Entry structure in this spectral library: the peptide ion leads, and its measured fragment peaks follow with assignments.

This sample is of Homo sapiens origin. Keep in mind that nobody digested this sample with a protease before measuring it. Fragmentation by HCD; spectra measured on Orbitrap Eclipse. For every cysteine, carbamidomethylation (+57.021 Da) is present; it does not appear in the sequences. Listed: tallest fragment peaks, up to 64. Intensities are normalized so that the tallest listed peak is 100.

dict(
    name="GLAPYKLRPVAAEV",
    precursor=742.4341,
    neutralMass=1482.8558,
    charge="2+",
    peakList=[(120.08, 10), (129.10, 31), (136.08, 15, "Imm-Y"), (143.12, 61, "a2"), (159.09, 8), (169.10, 8, "int(AP)"), (171.11, 63, "b2"), (181.57, 8), (183.11, 9), (188.07, 15), (201.09, 10), (226.12, 10), (229.12, 21, "y2-H2O"), (233.13, 31), (242.15, 19, "b3"), (247.13, 8, "y2"), (261.12, 19, "int(PY)"), (339.21, 11, "b4"), (389.22, 15), (463.29, 13), (498.81, 17, "b9(2+)"), (499.31, 10), (502.30, 8), (549.33, 9), (563.33, 31), (585.33, 12, "y6"), (589.63, 9), (598.85, 11), (621.87, 89, "y11(2+)"), (635.86, 8), (639.85, 9), (648.85, 9), (657.39, 34, "y12(2+)"), (658.40, 18), (683.91, 20, "b13(2+)"), (684.40, 20), (692.91, 11), (693.39, 21), (725.41, 9), (734.41, 18), (734.90, 8), (736.07, 12), (736.40, 19), (736.73, 17), (737.05, 15), (737.39, 8), (854.52, 53, "y8"), (865.53, 8), (899.56, 16, "b8"), (925.56, 12), (941.48, 8), (968.62, 8, "a9"), (982.62, 38, "y9"), (996.62, 20, "b9"), (997.61, 11), (1028.59, 11), (1055.55, 15), (1098.63, 9), (1101.62, 8), (1125.66, 17), (1126.65, 13), (1145.68, 43, "y10"), (1242.74, 100, "y11"), (1313.77, 16, "y12")]
)
Estimated probability: 0.99

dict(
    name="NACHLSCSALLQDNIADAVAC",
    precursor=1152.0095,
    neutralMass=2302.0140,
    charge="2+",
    peakList=[(133.04, 14), (149.56, 13), (179.05, 57, "y1"), (181.57, 71), (198.65, 11), (230.08, 20, "int(DN)"), (250.08, 70, "y2"), (258.11, 23, "int(ADA)"), (341.11, 19), (346.12, 17, "b3"), (357.17, 33), (358.13, 19, "int(QDN)"), (466.15, 14, "b4-NH3"), (483.18, 38, "b4"), (557.76, 14), (596.26, 38, "b5"), (597.28, 15), (683.27, 32), (792.84, 16, "b14(2+)"), (840.38, 17, "b15-H2O(2+)"), (843.34, 21, "b7"), (849.87, 22), (983.37, 48, "b9-H2O"), (984.36, 20, "b9-NH3"), (1001.40, 66, "b9"), (1086.47, 14, "y20-NH3(2+)"), (1114.48, 100, "b10"), (1227.55, 58, "b11"), (1228.57, 29), (1698.81, 17), (1768.85, 18)]
)
Estimated probability: 0.99